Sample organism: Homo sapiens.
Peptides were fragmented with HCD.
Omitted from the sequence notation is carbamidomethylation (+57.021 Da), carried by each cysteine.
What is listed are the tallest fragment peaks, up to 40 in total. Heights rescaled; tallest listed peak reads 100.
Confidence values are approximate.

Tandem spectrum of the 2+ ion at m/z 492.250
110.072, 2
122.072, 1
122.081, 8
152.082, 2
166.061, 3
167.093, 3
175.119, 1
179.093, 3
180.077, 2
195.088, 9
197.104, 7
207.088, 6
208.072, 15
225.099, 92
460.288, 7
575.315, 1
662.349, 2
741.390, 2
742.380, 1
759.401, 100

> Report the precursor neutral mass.
Subtract 1.00728 from the m/z and multiply the result by 2: 982.485 Da.

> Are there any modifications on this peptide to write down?
None.

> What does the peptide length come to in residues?
Length: 9 residues.

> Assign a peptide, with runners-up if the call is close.
1. SHPSDALTR, 99%

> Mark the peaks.
y1+ 175.119, y4+ 460.288, y5+ 575.315, y6+ 662.349, y7+ 759.401, b2+ 225.099, y7-H2O+ 741.390, y7-NH3+ 742.380, b2-H2O+ 207.088, a2+ 197.104, imm H 110.072

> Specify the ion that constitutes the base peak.
The m/z 759.401 peak is y7+, meaning the last 7 residues (PSDALTR), charge 1+.

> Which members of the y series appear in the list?
y1, y4, y5, y6 and y7.

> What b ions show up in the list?
b2.